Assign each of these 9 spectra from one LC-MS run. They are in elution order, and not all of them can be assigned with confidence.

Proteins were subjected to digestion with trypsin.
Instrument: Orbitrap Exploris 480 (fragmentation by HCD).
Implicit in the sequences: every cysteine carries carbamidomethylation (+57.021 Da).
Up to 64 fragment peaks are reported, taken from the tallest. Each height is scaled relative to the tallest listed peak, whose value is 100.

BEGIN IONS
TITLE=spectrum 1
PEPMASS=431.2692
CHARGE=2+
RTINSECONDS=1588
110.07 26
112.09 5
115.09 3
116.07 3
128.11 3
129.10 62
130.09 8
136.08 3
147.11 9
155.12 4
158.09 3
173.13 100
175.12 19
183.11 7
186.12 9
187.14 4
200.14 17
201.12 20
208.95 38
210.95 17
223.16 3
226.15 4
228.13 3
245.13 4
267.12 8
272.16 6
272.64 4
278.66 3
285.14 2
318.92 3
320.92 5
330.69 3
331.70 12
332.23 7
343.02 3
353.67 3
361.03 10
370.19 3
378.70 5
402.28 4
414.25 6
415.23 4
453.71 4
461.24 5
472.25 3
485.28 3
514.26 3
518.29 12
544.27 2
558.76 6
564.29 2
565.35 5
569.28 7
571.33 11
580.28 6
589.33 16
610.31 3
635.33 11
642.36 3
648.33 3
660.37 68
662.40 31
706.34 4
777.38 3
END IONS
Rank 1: AKPYVKR, 35%
Fragment matches:
ion	m/z
y5	662.40
y1	175.12
b2	200.14
y5++	331.70
b2-NH3	183.11
y4	565.35
imm(R-NH3)	112.09
y3	402.28
y1-NH3	158.09
imm(Y)	136.08

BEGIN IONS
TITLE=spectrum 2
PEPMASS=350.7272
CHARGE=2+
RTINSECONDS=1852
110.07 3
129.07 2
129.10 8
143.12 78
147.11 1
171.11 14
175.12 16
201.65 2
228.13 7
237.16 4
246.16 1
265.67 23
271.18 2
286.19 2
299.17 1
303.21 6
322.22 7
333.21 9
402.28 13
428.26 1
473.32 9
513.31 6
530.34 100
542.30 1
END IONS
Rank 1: GLGAVKR, 90%
Elemental formula: C30H57N11O8
Order taken from the database: none
Fragment matches:
ion	m/z
y5	530.34
a2	143.12
y5++	265.67
y1	175.12
b2	171.11
y3	402.28
y4	473.32
y6++	322.22
b3	228.13
y2	303.21
y5-NH3	513.31
y4++	237.16
y2-NH3	286.19
a4	271.18
int(GA)	129.07
b4	299.17

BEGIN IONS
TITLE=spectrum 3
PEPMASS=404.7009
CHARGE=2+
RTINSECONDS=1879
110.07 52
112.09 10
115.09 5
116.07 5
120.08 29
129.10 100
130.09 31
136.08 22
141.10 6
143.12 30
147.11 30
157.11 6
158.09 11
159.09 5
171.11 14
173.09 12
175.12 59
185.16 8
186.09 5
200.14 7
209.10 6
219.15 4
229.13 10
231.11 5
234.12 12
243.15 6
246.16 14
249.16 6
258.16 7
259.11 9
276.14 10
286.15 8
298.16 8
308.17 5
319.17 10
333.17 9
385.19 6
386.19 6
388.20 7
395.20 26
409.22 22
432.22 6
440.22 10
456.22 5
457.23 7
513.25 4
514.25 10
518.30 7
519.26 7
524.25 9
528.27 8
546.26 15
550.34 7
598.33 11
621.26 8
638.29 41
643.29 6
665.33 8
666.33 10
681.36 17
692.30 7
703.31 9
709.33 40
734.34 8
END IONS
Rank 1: VANDYAR, 95%
Elemental formula: C34H53N11O12
Order taken from the database: none
Fragment matches:
ion	m/z
y1	175.12
y5	638.29
y6	709.33
a2	143.12
imm(Y)	136.08
y3	409.22
y2	246.16
b2	171.11
y1-NH3	158.09
imm(R-NH3)	112.09
y4	524.25
y5-NH3	621.26
y6-NH3	692.30
y1-H2O	157.11

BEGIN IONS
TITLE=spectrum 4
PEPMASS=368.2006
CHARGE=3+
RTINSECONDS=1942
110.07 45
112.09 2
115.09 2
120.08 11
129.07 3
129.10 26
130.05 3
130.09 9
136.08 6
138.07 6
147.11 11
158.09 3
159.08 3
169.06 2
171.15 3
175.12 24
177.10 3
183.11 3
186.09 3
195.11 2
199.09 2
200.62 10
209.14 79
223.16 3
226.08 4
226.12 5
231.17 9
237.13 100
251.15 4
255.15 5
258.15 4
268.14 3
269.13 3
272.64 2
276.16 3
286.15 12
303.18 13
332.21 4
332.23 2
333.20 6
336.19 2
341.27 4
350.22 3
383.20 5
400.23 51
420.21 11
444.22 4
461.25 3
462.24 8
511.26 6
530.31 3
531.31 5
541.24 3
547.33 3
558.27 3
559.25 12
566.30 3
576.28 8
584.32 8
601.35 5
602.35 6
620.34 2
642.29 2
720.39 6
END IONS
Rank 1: ERIQGVSGEK, 85%
Elemental formula: C45H79N15O17
Order taken from the database: E1-R2, I3-G5, S7-G8
Fragment matches:
ion	m/z
y1-H2O	129.10
b2	286.15
y1	147.11
y4	420.21
y1-NH3	130.09
b5	584.32
b4-H2O++	255.15
y2-H2O	258.15
b5-H2O	566.30
y2	276.16
b2-H2O	268.14
b2-NH3	269.13
imm(R-NH3)	112.09

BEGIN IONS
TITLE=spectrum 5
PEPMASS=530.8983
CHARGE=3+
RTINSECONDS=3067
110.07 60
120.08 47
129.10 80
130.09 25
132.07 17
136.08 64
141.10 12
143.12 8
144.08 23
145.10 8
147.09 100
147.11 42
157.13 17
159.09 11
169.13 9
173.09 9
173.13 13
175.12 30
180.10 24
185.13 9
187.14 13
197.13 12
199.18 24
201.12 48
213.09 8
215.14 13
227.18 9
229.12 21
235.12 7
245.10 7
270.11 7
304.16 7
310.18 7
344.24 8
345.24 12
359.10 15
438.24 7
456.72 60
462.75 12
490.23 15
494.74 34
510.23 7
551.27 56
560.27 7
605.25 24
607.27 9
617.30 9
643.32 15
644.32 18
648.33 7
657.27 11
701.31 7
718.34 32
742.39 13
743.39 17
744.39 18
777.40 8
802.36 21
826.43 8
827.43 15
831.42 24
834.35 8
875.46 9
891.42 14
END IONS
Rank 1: unassigned

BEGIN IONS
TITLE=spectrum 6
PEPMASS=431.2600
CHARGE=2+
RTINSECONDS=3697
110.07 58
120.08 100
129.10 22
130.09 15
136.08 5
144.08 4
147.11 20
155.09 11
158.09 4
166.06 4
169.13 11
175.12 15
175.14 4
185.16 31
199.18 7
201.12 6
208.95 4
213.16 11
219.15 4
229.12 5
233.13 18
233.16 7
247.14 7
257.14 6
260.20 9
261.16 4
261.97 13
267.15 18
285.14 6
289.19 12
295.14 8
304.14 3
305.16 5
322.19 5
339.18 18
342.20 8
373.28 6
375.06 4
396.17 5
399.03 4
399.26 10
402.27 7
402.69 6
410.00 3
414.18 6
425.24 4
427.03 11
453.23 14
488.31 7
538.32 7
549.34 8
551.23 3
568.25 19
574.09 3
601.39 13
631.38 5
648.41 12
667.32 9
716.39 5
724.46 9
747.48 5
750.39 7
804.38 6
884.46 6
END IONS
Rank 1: M[Oxidation]IIDLLK, 85%
Elemental formula: C39H72N8O11S
Order taken from the database: M1-I2
Fragment matches:
ion	m/z
y1-H2O	129.10
y1	147.11
a2	233.13
y1-NH3	130.09
y5	601.39
precursor-CH4SO++	399.26
y2	260.20
y4	488.31
b5-CH4SO	538.32
y3	373.28
b4-CH4SO	425.24

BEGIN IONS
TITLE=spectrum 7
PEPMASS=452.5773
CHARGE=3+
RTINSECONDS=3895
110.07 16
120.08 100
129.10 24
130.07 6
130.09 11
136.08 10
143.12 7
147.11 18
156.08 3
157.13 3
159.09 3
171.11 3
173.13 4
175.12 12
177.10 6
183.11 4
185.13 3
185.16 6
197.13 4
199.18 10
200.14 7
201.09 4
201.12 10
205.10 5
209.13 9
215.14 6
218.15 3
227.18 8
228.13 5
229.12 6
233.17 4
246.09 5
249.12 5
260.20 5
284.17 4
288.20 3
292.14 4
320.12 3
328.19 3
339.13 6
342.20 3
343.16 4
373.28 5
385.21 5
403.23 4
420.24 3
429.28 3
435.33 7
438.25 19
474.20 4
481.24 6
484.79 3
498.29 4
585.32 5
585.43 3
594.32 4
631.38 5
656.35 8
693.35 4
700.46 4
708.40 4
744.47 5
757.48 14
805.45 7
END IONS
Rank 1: MNIDLLAFPGHK, 95%
Elemental formula: C62H98N16O16S
Order taken from the database: M1-N2, I3-D4, P9-G10
Fragment matches:
ion	m/z
imm(F)	120.08
y1-H2O	129.10
y4	438.25
y1	147.11
imm(H)	110.07
y1-NH3	130.09
y6	656.35
b2	246.09
y5	585.32
y2	284.17
int(PGH)	292.14
b4	474.20
int(NID)	343.16
y4-H2O	420.24
int(IDL)	342.20
Probably mixed in: FGDIVLLK (2+, m/z 452.78): b2 205.10, y2 260.20, b3 320.12, y3 373.28, y5 585.43, y6 700.46, y7 757.48

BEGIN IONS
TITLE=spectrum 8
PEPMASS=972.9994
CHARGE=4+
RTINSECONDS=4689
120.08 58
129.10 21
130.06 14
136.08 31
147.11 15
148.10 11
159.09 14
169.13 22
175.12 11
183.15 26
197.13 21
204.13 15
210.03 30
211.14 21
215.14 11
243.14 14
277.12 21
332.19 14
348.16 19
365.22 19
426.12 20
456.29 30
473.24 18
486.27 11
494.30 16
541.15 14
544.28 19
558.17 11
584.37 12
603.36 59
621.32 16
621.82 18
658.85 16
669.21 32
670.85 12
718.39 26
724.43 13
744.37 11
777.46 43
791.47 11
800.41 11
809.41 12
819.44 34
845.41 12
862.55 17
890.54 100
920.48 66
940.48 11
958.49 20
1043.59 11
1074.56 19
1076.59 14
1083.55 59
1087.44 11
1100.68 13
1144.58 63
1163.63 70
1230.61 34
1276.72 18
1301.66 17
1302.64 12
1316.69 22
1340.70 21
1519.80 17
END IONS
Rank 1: no reliable match

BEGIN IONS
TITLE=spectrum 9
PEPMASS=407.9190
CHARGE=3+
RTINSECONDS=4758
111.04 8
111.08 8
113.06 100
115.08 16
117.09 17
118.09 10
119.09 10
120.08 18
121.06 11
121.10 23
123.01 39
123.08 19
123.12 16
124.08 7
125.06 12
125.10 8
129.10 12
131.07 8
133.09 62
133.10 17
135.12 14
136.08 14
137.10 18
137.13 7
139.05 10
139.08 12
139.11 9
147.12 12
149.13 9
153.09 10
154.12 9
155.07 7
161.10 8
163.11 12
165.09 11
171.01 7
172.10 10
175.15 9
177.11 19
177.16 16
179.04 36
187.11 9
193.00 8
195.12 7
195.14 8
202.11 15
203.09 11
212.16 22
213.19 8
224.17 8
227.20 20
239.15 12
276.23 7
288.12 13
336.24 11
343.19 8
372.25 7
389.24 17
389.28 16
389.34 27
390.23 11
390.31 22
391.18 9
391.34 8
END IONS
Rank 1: unassigned